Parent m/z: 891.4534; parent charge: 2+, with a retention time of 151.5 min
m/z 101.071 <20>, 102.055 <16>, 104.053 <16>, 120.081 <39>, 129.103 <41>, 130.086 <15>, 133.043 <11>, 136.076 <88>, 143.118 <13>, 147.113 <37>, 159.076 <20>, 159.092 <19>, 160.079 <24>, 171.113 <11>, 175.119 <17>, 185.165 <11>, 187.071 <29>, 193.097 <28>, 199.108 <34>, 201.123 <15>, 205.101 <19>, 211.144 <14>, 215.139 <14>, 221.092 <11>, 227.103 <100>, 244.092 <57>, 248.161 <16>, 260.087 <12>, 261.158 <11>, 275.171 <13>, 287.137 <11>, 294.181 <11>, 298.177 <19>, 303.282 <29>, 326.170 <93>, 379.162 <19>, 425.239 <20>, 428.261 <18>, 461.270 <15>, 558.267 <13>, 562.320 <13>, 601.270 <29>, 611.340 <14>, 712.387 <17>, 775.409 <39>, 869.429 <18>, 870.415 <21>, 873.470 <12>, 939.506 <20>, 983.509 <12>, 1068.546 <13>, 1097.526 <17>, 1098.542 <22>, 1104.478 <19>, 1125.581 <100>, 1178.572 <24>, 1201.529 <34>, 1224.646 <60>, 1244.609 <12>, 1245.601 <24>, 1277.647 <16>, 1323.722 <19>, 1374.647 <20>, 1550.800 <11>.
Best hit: MTPEVVGEQVTSYLTK (confidence 0.99)
Mods: none
Molecular formula: C78H128N18O27S
Calculated mass: 1780.8917 Da
Bond coverage: 10 of 15
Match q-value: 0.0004
Measured neutral mass: 1780.892 Da
Specificity: one end was not made by the enzyme
Residues the ladder does not order: M1-T2, P3-E4, Q9-V10, S12-L14
Explained peaks:
* 147.113 = y1
* 248.161 = y2
* 611.340 = y5
* 712.387 = y6
* 939.506 = y8
* 1068.546 = y9
* 1125.581 = y10
* 1224.646 = y11
* 1323.722 = y12
* 775.409 = y14++
* 129.103 = y1-H2O
* 130.086 = y1-NH3
* 205.101 = a2
* 326.170 = int PEV
* 425.239 = int PEVV
* 101.071 = Q immonium
* 102.055 = E immonium
* 104.053 = M immonium
* 136.076 = Y immonium

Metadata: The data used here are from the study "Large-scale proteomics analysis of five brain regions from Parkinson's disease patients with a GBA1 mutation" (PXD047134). Material from Homo sapiens was analysed. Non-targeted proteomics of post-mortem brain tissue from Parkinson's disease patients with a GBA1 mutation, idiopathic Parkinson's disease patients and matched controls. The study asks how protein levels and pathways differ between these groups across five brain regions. Sample details: material: brain tissue; clinical group: control. Proteins were cut into peptides with trypsin. The mass spectrometer used was Q Exactive HF, with HCD as the fragmentation method.